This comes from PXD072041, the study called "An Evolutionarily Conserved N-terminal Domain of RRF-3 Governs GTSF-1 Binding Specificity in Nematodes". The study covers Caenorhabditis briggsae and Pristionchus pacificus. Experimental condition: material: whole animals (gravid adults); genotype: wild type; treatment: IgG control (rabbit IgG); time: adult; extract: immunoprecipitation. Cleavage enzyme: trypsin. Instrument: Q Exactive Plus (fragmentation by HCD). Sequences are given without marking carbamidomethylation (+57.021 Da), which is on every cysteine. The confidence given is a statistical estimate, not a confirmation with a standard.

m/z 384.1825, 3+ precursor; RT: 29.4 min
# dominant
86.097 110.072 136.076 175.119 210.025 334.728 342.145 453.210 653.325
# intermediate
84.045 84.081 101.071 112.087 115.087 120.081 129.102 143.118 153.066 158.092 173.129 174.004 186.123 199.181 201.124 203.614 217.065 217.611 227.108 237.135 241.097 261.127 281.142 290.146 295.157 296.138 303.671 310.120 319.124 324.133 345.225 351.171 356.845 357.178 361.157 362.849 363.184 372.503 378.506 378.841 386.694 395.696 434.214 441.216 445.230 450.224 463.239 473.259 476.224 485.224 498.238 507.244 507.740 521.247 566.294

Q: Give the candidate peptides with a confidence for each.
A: M[Oxidation]NVHSIYDR
Match confidence: 0.99
Other candidates: -

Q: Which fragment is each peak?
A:
ion	m/z
imm(L/I)	86.10
imm(H)	110.07
imm(R-NH3)	112.09
imm(Y)	136.08
y1-NH3+	158.09
int. SI-CO	173.13
y1+	175.12
int. SI	201.12
y3++	227.11
int. VH	237.14
b4-NH3++	241.10
y2+	290.15
b3+	361.16
p-CH4SO+++	362.85
p-CH4SO+++ 13C	363.18
p-NH3+++	378.51
p-NH3+++ 13C	378.84
y6-H2O++	386.69
y6++	395.70
b4-CH4SO+	434.21
y7++	445.23
y3+	453.21
b5-CH4SO+	521.25
y4+	566.29
y5+	653.33

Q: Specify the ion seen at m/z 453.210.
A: Peak at m/z 453.210, assigned y3+: the last 3 residues (YDR), charge 1+.